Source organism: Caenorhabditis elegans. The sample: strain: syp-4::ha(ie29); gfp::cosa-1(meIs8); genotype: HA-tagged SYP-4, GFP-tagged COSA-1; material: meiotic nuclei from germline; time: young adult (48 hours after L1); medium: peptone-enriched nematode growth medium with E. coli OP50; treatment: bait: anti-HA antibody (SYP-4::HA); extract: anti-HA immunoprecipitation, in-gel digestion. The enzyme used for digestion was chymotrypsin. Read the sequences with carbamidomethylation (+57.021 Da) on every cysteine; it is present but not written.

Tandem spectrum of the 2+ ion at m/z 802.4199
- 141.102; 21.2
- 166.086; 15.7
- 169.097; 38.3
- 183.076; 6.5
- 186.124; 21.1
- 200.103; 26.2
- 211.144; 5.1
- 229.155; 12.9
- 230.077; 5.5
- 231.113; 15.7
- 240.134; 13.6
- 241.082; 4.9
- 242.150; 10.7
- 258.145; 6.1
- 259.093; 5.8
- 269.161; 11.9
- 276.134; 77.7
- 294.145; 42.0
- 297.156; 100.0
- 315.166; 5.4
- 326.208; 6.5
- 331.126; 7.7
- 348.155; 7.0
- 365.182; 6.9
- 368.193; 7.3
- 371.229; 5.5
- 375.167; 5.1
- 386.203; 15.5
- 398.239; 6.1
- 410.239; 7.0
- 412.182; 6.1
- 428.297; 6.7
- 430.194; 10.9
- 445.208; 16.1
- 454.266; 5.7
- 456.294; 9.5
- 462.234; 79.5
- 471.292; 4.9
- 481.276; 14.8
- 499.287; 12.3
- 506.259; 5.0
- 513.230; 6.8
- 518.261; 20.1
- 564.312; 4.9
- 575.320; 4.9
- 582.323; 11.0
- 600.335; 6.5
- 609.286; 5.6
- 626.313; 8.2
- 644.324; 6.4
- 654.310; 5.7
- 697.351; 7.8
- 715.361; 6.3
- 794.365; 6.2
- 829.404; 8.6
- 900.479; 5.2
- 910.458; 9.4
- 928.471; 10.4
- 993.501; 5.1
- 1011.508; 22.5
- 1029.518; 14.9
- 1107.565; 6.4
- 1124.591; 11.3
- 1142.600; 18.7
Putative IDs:
* EKQITDNVTIPAQF, 0.99
Modifications: none
Formula: C71H114N18O24
Calculated monoisotopic mass: 1602.8253 Da
Cleavages seen: 12 of 13
Source protein: K Homology domain-containing protein (vgln-1, Q17832)
Protein positions: 854-867
Observed mass: 1602.825 Da
Order not fixed by the main ion series: E1-K2
Annotated peaks:
internal PA-CO: 141.10
y1: 166.09
internal PA: 169.10
internal AQ: 200.10
internal IP: 211.14
internal DN: 230.08
b2-H2O: 240.13
internal QI: 242.15
b2: 258.15
y2-H2O: 276.13
y2: 294.15
internal PAQ: 297.16
internal NVT: 315.17
internal TDN: 331.13
y3-NH3: 348.16
y3: 365.18
b3-H2O: 368.19
b3: 386.20
internal IPAQ: 410.24
internal TDNV: 430.19
y4-NH3: 445.21
y4: 462.23
a4: 471.29
b4-H2O: 481.28
b4: 499.29
b9-H2O^2: 506.26
y5: 575.32
b5-H2O: 582.32
b5: 600.34
b6-H2O: 697.35
b6: 715.36
b7: 829.40
a8: 900.48
b8-H2O: 910.46
b8: 928.47
b9-H2O: 1011.51
b9: 1029.52
b10-H2O: 1124.59
b10: 1142.60